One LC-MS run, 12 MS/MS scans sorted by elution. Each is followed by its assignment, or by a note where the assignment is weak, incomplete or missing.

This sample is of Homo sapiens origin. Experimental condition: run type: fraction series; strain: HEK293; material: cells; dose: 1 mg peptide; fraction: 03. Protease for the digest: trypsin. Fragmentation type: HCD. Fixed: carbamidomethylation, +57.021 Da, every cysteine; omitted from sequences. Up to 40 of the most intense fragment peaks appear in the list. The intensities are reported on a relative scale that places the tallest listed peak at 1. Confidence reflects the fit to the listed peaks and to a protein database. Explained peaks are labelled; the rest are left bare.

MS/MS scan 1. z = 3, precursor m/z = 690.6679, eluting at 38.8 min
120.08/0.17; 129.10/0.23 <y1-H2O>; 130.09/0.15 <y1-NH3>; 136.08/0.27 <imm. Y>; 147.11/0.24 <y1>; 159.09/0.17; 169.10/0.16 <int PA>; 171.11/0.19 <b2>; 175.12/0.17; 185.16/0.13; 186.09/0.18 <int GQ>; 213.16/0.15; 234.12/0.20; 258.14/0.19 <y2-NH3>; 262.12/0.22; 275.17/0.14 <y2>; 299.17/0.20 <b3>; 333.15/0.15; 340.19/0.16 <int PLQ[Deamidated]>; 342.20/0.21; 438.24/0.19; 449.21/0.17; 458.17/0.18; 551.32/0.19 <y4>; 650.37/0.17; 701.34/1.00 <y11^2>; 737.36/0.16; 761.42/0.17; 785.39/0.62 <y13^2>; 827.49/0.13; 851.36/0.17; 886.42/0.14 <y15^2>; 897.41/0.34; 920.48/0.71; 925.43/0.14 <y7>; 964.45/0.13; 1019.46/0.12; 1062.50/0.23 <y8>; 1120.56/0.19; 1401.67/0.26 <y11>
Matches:
1. LGQSDPAPLQ[Deamidated]HQMDIYQK - confident, 99%

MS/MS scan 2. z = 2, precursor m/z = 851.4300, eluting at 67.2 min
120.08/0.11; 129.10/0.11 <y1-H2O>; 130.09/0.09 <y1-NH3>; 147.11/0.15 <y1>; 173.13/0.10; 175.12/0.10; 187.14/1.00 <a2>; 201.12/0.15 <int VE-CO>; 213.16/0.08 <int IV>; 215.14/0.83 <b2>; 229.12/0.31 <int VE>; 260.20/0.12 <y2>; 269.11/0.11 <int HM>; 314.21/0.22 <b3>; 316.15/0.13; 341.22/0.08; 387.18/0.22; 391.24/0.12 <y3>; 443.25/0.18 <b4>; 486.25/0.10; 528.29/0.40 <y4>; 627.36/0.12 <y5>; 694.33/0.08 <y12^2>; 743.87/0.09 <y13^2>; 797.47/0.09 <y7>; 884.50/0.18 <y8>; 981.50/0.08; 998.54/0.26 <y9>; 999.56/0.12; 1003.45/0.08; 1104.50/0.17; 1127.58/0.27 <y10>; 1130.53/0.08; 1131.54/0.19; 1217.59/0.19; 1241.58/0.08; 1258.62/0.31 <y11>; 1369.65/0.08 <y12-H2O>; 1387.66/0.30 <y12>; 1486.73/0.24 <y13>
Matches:
1. TIVEMENSGLVHMLK selected as M+1 - probable, 90%

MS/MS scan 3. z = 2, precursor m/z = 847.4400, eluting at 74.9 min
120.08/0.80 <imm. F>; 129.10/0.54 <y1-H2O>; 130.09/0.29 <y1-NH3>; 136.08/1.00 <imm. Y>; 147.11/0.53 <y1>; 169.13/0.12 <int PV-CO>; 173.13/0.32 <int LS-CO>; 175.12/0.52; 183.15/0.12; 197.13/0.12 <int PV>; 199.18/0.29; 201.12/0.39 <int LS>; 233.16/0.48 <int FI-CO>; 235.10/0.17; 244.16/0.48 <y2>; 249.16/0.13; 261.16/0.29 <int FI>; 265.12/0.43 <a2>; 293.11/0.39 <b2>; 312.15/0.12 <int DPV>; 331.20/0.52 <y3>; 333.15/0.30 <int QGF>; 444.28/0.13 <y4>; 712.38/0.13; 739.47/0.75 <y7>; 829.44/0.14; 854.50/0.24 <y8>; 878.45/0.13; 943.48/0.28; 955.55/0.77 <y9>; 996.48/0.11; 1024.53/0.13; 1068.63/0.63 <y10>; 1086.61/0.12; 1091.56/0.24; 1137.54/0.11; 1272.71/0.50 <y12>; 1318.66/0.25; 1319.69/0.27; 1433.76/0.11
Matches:
1. YEQGFITDPVVLSPK selected as M+1 - probable, 90%

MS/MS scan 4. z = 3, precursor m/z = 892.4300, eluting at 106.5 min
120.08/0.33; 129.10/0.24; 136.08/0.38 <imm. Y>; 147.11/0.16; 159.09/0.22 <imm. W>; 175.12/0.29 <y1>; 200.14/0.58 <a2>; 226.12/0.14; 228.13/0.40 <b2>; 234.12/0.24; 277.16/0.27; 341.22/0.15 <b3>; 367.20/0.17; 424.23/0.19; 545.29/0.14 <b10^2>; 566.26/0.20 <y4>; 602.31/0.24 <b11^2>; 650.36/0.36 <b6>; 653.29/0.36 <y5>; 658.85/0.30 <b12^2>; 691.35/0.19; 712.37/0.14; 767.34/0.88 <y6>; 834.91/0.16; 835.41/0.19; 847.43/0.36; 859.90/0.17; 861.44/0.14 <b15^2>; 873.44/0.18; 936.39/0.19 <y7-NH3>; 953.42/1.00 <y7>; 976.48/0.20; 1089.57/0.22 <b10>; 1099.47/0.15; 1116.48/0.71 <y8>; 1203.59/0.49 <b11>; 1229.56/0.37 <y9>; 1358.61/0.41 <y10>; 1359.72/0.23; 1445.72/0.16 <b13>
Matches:
1. NIITHAPNLDNIELYWNSYNNR selected as M+1 - probable, 90%

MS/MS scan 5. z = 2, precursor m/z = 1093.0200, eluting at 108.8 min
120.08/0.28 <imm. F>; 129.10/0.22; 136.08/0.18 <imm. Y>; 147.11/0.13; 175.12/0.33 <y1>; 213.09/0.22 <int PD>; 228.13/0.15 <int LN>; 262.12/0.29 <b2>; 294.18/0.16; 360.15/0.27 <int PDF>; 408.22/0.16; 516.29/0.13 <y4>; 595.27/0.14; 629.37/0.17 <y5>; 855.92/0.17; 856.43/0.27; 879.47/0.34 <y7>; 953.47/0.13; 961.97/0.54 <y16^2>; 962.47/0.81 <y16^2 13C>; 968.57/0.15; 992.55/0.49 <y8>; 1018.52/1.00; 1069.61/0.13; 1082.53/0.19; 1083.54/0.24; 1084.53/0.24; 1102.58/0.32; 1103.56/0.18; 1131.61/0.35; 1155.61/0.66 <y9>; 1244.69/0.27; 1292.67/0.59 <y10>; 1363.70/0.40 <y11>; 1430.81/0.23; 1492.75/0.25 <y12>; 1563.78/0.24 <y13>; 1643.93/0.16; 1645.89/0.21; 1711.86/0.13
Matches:
1. FNPDFAEAHYLSYLNNLR selected as M+1 - likely, 80%
2. FN[Deamidated]PDFAEAHYLSYLNNLR - unlikely, 5%
Deamidation and a 13C precursor both add about 1 Da.

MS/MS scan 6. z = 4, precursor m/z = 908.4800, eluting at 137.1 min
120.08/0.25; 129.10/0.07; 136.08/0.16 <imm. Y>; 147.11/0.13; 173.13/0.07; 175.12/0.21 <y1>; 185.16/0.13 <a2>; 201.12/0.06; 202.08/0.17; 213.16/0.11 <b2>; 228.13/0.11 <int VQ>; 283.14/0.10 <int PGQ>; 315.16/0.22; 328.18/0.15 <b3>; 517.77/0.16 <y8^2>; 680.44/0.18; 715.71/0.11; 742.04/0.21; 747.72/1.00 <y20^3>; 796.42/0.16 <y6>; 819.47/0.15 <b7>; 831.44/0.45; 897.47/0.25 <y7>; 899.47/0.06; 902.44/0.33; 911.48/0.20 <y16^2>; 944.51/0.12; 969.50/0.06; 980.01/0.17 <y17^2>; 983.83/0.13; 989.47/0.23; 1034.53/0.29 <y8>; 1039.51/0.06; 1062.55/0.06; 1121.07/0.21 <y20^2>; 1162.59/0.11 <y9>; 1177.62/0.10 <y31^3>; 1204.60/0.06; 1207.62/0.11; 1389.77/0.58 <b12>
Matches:
1. VLDILQHIQTLDPGQHGAVGYLVQHTLEHIER selected as M+1 - likely, 80%
2. VLDILQHIQ[Deamidated]TLDPGQHGAVGYLVQHTLEHIER - unlikely, 5%
3. something else - unlikely, 15%
Deamidation and a 13C precursor both add about 1 Da.

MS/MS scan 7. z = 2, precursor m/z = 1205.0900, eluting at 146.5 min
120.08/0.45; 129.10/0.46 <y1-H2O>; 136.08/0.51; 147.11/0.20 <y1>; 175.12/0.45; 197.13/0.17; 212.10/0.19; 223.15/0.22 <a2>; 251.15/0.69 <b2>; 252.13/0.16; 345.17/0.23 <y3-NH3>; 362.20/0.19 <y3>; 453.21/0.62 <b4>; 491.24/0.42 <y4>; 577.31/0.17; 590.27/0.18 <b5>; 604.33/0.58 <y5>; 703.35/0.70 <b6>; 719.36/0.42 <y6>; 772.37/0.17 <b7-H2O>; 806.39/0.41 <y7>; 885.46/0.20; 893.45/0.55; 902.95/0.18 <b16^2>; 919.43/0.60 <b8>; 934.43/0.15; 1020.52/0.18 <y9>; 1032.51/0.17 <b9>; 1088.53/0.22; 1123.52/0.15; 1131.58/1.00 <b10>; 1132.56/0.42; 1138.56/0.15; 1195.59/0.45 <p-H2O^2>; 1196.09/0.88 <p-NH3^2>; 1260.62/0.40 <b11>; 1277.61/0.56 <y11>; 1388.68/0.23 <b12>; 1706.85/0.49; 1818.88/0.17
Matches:
1. HLSDHLSELVEQTLSDLEQSK selected as M+1 - probable, 85%
2. something else - unlikely, 15%

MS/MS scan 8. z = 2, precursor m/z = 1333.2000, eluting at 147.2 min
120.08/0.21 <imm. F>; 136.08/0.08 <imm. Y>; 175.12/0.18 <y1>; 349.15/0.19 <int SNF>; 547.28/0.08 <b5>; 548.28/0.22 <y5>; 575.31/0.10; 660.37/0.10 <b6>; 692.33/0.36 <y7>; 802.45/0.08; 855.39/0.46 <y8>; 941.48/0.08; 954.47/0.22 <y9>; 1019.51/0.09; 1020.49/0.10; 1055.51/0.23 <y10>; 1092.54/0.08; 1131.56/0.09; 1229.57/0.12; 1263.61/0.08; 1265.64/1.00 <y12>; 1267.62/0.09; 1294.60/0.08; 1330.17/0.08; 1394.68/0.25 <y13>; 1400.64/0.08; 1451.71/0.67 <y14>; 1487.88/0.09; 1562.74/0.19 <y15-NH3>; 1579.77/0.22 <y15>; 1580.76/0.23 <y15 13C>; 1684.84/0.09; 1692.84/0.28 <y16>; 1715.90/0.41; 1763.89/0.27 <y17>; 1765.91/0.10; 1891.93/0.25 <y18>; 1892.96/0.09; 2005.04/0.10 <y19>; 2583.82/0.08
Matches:
1. VVSNFILQALQGEPLTVYGSGSQTR selected as M+1 - probable, 90%

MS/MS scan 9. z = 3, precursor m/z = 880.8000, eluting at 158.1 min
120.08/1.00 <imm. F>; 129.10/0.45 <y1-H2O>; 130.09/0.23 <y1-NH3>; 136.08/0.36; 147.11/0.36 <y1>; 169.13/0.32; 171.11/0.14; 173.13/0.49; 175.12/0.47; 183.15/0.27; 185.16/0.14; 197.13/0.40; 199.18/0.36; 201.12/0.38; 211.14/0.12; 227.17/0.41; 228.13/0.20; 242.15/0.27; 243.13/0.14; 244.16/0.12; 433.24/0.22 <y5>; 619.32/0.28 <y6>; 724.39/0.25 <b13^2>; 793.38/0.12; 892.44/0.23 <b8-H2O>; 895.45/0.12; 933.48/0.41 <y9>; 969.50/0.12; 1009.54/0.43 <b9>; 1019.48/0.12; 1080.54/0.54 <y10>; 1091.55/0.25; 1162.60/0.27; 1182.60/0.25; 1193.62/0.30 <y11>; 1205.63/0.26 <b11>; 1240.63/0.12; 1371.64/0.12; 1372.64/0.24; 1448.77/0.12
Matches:
1. KLDHISESVPVLELFSNIWGAGTK - probable, 90%

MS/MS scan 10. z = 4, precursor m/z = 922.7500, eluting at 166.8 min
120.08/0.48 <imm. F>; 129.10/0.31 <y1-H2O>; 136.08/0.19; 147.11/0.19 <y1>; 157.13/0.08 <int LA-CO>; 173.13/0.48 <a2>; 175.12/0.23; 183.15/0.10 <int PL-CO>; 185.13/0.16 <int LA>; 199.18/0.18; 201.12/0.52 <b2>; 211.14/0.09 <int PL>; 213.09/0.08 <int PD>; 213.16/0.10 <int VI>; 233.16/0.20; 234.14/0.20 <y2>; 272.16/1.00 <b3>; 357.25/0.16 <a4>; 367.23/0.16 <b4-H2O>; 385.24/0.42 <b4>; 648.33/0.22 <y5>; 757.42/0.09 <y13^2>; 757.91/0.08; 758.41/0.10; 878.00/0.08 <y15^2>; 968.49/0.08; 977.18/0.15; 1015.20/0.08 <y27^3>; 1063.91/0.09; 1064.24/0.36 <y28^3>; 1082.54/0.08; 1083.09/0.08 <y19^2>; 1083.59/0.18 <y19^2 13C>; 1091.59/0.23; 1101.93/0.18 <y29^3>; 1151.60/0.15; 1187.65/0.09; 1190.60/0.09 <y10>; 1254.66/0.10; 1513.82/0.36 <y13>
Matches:
1. SLALIFN[Deamidated]SLQGQLHPTPDLKPLLSNEVIWLDSK - unlikely, 35%
2. SLALIFNSLQ[Deamidated]GQLHPTPDLKPLLSNEVIWLDSK - unlikely, 25%
3. SLALIFNSLQGQ[Deamidated]LHPTPDLKPLLSNEVIWLDSK - unlikely, 20%
4. SLALIFNSLQGQLHPTPDLKPLLSNEVIWLDSK selected as M+1 - unlikely, 5%

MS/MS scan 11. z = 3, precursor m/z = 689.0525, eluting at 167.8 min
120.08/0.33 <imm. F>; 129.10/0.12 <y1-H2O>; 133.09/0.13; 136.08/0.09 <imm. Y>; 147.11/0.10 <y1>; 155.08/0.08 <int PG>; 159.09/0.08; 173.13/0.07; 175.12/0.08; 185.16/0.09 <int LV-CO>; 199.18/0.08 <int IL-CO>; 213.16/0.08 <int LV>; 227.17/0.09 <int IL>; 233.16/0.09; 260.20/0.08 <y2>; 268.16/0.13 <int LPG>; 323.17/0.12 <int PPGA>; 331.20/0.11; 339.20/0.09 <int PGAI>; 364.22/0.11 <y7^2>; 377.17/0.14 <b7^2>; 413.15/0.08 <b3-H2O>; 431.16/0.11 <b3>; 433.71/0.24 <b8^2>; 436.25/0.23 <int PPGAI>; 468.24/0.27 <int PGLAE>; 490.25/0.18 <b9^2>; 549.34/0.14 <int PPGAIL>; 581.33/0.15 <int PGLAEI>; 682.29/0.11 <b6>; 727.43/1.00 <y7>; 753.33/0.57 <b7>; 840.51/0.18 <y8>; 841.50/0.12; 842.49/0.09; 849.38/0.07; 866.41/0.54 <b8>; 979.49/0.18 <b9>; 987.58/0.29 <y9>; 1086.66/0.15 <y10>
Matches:
1. [Carbamyl]-HSYPPGAILVFLPGLAEIK - confident, 99%

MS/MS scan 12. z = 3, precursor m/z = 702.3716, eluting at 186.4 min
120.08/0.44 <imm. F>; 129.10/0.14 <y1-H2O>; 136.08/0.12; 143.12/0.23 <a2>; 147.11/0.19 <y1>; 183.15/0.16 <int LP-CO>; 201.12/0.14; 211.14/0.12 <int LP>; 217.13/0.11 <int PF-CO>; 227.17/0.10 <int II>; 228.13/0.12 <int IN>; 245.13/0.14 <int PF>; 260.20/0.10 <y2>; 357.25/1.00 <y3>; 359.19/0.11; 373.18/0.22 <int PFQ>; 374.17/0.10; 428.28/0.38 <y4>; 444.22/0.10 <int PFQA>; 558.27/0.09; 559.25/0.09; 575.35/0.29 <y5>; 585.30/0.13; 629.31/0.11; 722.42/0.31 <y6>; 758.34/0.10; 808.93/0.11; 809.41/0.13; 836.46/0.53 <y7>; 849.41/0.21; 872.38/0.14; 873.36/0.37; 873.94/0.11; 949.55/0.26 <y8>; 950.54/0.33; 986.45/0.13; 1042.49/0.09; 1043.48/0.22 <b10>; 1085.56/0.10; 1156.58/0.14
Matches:
1. GLPFQAN[Deamidated]AQDIINFFAPLK - possible, 40%
2. GLPFQANAQ[Deamidated]DIINFFAPLK - unlikely, 30%
3. GLPFQ[Deamidated]ANAQDIINFFAPLK - unlikely, 25%
The doubt is over which residue is modified.